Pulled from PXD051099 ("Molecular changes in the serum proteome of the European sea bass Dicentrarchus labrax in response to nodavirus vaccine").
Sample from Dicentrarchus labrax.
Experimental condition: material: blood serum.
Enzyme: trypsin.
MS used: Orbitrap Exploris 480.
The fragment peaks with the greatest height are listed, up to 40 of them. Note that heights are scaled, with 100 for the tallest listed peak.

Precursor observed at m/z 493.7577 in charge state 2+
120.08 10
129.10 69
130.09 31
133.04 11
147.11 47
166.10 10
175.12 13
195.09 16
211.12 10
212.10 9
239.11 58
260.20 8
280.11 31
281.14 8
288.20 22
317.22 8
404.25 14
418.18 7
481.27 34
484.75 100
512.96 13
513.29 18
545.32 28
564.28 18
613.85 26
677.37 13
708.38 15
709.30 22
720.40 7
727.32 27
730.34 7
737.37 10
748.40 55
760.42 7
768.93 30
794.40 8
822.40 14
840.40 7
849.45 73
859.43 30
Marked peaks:
  484.75 prec-H2O^2
  849.45 y8
  129.10 y1-H2O
  239.11 b2
  748.40 y7
  147.11 y1
  130.09 y1-NH3
  727.32 b7
  709.30 b7-H2O
  564.28 y5
  404.25 y4
  822.40 b8-H2O
  677.37 y6
  133.04 imm(C(cam))
  211.12 a2
  317.22 y3
  260.20 y2
  840.40 b8
  418.18 internal IC[Carbamidomethyl]SG
Sequence: HTAIC[Carbamidomethyl]SGIK [99%]
Monoisotopic mass: 985.5015 Da | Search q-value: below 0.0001 | Organism: Dicentrarchus labrax | Observed mass: 985.501 Da